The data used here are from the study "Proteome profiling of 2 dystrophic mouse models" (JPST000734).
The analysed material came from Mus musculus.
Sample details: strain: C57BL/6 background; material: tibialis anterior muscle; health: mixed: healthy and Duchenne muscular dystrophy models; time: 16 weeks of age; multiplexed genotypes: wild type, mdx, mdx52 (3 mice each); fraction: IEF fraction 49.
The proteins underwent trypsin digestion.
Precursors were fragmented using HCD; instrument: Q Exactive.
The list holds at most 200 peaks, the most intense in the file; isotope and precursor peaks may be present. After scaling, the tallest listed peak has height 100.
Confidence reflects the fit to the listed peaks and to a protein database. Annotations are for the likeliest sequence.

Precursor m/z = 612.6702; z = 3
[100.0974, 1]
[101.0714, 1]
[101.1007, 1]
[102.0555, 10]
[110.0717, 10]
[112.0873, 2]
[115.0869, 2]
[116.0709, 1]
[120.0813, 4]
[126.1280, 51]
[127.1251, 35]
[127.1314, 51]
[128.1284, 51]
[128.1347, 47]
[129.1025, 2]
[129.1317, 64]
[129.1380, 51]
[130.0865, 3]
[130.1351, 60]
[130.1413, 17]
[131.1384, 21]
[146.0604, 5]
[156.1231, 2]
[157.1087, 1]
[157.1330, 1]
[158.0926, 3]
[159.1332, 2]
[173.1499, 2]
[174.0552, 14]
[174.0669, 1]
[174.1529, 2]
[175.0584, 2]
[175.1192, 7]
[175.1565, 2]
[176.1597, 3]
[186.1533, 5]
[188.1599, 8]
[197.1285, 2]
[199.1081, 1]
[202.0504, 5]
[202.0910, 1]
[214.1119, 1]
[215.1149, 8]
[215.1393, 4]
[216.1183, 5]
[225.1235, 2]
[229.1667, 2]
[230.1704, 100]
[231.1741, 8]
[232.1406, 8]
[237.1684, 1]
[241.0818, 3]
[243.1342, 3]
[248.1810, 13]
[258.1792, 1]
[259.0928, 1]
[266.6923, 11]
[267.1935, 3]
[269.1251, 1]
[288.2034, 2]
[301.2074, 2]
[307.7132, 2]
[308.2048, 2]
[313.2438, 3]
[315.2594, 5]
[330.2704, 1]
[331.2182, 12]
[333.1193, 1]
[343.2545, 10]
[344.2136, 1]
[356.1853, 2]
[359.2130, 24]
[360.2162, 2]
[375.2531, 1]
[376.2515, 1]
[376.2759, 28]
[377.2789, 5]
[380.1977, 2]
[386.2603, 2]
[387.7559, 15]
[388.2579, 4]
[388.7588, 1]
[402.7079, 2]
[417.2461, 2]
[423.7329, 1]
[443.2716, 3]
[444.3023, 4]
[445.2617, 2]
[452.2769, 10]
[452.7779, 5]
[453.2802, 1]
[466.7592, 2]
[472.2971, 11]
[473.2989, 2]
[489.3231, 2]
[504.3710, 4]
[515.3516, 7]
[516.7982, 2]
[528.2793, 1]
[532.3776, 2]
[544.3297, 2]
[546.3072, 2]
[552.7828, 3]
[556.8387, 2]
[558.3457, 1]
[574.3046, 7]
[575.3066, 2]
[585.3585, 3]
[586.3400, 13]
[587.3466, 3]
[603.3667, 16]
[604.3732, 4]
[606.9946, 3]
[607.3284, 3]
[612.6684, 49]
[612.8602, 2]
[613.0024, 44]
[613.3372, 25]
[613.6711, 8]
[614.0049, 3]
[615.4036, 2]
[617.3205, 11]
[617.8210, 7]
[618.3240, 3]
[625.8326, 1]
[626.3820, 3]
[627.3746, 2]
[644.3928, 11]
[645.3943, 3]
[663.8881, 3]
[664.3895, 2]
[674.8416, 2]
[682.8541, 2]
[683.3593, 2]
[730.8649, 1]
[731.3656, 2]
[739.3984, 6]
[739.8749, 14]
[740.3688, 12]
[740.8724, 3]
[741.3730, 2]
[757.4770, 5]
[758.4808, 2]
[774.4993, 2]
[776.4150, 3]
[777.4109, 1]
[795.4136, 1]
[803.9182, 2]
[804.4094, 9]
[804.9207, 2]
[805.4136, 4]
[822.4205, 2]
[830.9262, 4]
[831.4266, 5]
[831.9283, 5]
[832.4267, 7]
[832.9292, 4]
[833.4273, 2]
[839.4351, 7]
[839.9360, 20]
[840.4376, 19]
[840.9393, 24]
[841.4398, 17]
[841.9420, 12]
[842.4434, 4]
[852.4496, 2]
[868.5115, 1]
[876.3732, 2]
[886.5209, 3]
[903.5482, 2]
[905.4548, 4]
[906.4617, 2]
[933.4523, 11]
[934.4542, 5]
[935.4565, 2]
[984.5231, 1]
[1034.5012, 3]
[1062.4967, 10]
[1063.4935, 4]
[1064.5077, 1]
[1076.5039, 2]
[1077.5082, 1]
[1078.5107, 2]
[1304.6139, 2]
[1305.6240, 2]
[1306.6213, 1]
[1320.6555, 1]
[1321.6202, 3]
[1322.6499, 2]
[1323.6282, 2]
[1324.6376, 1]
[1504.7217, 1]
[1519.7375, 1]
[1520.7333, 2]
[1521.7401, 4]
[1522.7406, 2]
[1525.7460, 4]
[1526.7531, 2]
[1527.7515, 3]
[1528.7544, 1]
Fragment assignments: 376.2759 y1 +K(+229.16), 532.3776 y2 +R, 266.6923 y2²⁺, 774.4993 y4 +LE, 387.7559 y4²⁺, 903.5482 y5 +E, 452.2769 y5²⁺, 516.7982 y6²⁺ +E, 625.8326 y7²⁺ +W(+31.99), 682.8541 y8²⁺ +N, 739.3984 y9²⁺ +I, 359.2130 b1 +(+229.16)-E, 472.2971 b2 +I, 586.3400 b3 +N, 804.4094 b4 +W(+31.99), 933.4523 b5 +E, 1062.4967 b6 +E, 1304.6139 b8 +LE, 730.8649 b9²⁺ +R, 515.3516 y2-NH3, 258.1792 y2-NH3²⁺, 644.3928 y3-NH3, 757.4770 y4-NH3, 886.5209 y5-NH3, 443.2716 y5-H2O²⁺, 617.3205 y7-NH3²⁺, 444.3023 a2, 558.3457 a3, 776.4150 a4, 905.4548 a5, 1034.5012 a6, 606.9946 precursor-NH3³⁺, 612.6684 precursor³⁺, 528.2793 internal-ELER, 102.0555 imm. E, 112.0873 imm. R-NH3, 230.1704 tag ion, 126.1280 reporter, 127.1251 reporter, 127.1314 reporter, 128.1284 reporter, 128.1347 reporter, 129.1317 reporter, 129.1380 reporter, 130.1351 reporter, 130.1413 reporter, 131.1384 reporter, 231.1741 tag ion+i, 267.1935 y2²⁺+i, 360.2162 b1+i, 377.2789 y1+i, 388.2579 y4²⁺+i, 388.7588 y4²⁺+2i, 452.7779 y5²⁺+i, 453.2802 y5²⁺+2i, 473.2989 b2+i, 587.3466 b3+i, 607.3284 precursor-NH3³⁺+i, 613.0024 precursor³⁺+i, 613.3372 precursor³⁺+2i, 613.6711 precursor³⁺+3i, 617.8210 y7-NH3²⁺+i, 618.3240 y7-NH3²⁺+2i, 645.3943 y3-NH3+i, 683.3593 y8²⁺+i, 758.4808 y4-NH3+i, 805.4136 b4+i, 906.4617 a5+i, 934.4542 b5+i, 935.4565 b5+2i, 1063.4935 b6+i, 1305.6240 b8+i, 1306.6213 b8+2i
Sequence: (+229.16)-EINW(+31.99)EELERK(+229.16)
ID confidence: 90%
Formula: C75[13C]8H132N18[15N]2O26
Intensity explained: 67%
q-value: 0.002
Species: Mus musculus
Neutral mass: 1834.989 Da
Stretches of unproven order: L7-E8